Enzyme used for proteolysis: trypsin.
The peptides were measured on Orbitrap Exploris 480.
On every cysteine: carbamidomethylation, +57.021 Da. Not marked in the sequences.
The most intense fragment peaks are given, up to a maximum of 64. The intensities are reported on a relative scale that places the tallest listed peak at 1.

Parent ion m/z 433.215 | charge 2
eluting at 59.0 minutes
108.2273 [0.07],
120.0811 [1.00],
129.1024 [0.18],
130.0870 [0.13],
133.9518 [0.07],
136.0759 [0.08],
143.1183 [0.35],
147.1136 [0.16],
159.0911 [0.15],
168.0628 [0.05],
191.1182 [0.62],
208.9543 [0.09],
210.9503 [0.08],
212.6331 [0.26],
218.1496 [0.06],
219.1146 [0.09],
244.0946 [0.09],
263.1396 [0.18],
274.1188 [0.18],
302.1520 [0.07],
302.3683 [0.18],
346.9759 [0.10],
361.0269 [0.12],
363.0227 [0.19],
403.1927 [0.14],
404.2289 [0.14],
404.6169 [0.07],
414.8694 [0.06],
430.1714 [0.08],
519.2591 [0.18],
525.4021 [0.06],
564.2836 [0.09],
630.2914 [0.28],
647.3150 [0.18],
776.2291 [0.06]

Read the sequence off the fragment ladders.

At charge 2+, a precursor m/z of 433.215 gives a neutral mass of 864.415 Da.

y fragments, read from the C-terminus, starting with one water and one proton (19.018):
y1 147.1136: +128.0958 = K
y2 218.1496: +71.0360 = A
y3 404.2289: +186.0793 = W
y4 519.2591: +115.0302 = D
y5 647.3150: +128.0559 = Q
Delta mass, final y ion to intact peptide (MH+): 218.11 = perhaps A + F (order unknown)

The steps fix [218.11 Da]QDWAK, where a mass stands for residues that they leave open.

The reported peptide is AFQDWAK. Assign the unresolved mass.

218.11: AF, 218.106 by calculation
Peptide mass: 864.413 Da (calculated).

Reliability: 0.99
What each peak is: 120.0811 = imm F; 191.1182 = a2; 630.2914 = y5-NH3; 647.3150 = y5; 129.1024 = y1-H2O; 519.2591 = y4; 147.1136 = y1; 159.0911 = imm W; 404.2289 = y3; 130.0870 = y1-NH3; 244.0946 = internal-QD; 219.1146 = b2; 430.1714 = internal-QDW; 218.1496 = y2